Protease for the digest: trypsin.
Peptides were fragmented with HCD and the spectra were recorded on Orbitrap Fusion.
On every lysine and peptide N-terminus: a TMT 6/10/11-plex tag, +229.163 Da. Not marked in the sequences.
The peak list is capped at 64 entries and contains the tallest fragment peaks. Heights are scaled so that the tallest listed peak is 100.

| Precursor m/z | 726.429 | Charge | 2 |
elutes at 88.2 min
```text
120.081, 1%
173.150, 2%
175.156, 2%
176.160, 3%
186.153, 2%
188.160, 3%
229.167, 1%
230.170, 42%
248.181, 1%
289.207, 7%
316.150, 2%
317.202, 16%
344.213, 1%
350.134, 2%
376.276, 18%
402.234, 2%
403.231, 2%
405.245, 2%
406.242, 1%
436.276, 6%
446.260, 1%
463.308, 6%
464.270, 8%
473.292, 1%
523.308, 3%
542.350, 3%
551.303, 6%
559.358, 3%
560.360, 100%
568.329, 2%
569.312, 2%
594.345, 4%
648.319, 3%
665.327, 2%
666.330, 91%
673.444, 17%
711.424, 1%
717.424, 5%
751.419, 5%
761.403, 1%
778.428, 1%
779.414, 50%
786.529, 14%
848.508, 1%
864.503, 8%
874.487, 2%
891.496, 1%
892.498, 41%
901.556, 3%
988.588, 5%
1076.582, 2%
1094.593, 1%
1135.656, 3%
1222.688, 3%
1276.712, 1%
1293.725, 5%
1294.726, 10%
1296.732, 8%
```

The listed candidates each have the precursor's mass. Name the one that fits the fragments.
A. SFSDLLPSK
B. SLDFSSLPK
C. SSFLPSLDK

Option A.

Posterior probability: 0.99
Interpreted peaks: y3 560.360, b4 666.330, b5 779.414, whole tag 230.170, b6 892.498, y1 376.276, y4 673.444, b1 317.202, y5 786.529, b2 464.270, a6 864.503, a1 289.207, a2 436.276, b3 551.303, y2 463.308, p-H2O++ 717.424, a5 751.419, y7 988.588, y6 901.556, b4-H2O 648.319, y8 1135.656, y3-H2O 542.350, a3 523.308, internal FSD 350.134, b6-H2O 874.487, y8++ 568.329, internal SDL 316.150, b8 1076.582, b5-H2O 761.403, b2-H2O 446.260, immonium F 120.081